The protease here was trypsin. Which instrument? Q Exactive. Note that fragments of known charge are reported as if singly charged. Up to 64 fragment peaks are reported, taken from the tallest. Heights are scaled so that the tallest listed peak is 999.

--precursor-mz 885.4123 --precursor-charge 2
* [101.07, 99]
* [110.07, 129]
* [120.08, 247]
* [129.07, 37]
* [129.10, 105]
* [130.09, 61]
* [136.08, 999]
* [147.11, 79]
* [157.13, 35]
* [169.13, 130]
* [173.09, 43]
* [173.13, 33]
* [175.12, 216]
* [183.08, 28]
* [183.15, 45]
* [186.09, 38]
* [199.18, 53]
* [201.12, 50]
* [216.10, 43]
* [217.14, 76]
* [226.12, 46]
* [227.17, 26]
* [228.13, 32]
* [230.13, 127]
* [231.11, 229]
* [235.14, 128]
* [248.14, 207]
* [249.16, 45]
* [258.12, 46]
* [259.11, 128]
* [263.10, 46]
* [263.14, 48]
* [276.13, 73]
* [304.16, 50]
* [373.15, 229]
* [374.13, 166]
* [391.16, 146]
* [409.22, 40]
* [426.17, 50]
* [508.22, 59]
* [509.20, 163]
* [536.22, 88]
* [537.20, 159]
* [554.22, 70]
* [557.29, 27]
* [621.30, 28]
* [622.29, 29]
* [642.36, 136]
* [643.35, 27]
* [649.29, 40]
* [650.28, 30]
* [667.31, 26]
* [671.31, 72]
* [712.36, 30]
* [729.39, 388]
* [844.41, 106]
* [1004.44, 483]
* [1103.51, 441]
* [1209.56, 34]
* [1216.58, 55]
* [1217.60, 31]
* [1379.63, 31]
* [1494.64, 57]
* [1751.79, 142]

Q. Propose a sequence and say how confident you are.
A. {"QFDYIVC(+57.02)DSPAGIER": "99%"}

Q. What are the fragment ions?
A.
ion	m/z
a1	101.07
F immonium	120.08
int AG	129.07
Y immonium	136.08
y1	175.12
int PAG	226.12
a2	248.14
b2-H2O	258.12
b2-NH3	259.11
int FD	263.10
b2	276.13
y2	304.16
b3-H2O	373.15
b3-NH3	374.13
b3	391.16
int FDY	426.17
b4-H2O	536.22
b4-NH3	537.20
b4	554.22
y6	642.36
b5-H2O	649.29
b5-NH3	650.28
b5	667.31
y7-NH3	712.36
y7	729.39
y8	844.41
y9	1004.44
y10	1103.51

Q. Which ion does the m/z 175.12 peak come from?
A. That's y1 at m/z 175.12, in other words the last residue (R), charge 1+.

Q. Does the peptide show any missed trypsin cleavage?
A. Count: 0.

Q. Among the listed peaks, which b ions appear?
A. b2, b3, b4 and b5.